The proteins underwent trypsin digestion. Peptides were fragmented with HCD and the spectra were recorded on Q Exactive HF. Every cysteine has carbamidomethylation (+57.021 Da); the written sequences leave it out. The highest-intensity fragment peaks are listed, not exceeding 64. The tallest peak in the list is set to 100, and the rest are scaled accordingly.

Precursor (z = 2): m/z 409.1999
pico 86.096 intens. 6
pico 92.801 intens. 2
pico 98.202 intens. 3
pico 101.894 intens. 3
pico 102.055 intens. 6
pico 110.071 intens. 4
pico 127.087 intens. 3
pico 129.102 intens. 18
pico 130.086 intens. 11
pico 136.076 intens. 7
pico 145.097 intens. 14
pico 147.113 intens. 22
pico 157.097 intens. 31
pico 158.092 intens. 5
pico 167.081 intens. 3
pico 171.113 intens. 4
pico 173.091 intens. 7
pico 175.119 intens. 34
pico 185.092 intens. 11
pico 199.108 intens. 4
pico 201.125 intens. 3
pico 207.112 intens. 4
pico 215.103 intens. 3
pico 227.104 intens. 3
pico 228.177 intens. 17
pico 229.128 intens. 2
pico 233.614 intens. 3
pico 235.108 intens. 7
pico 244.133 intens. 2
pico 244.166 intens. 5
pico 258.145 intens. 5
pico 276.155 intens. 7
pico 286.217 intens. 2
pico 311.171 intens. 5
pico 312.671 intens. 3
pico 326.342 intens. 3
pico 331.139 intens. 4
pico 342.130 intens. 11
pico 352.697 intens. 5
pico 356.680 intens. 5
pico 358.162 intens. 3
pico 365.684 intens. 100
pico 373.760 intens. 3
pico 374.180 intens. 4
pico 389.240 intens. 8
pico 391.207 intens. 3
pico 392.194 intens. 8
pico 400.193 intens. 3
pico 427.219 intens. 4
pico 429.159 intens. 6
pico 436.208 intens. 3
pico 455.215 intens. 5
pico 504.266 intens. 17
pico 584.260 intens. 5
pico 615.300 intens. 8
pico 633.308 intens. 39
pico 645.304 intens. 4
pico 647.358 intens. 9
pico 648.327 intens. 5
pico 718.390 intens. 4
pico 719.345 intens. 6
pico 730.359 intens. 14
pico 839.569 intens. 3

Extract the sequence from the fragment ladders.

The precursor appears at m/z 409.1999 with charge 2+; its neutral mass is 816.385 Da.

y ladder (C-terminus first), start = water + proton (19.018):
y1 147.113: +128.095 = K
y2 276.155: +129.042 = E
y3 389.240: +113.085 = L/I
y4 504.266: +115.026 = D
y5 633.308: +129.042 = E
y6 730.359: +97.051 = P
Interval from the last y ion to the full peptide (MH+): 87.03 = S

The b-ion series, read from the N-terminus, with a start of 1.007 (one proton):
b2 185.092: +184.085 = a mass that would fit P + S
b4 429.159: +244.067 = a mass that would fit D + E
The gap from the last b ion to the whole peptide (MH+, less water) is 370.22, which corresponds to an unresolved gap

The matched peptide reads SPEDIEK and has a calculated mass of 816.387 Da. Note that the steps do not separate L from I.

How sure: 99%
Marked peaks:
365.684: y6++
633.308: y5
157.097: a2
147.113: y1
129.102: y1-H2O
504.266: y4
730.359: y6
130.086: y1-NH3
185.092: b2
342.130: internal-PED
389.240: y3
615.300: y5-H2O
276.155: y2
86.096: imm. L/I
102.055: imm. E
429.159: b4
455.215: internal-PEDI
356.680: y6-H2O++
258.145: y2-H2O
199.108: internal-PE-CO
400.193: p-H2O++
167.081: b2-H2O
227.104: internal-PE
358.162: internal-EDI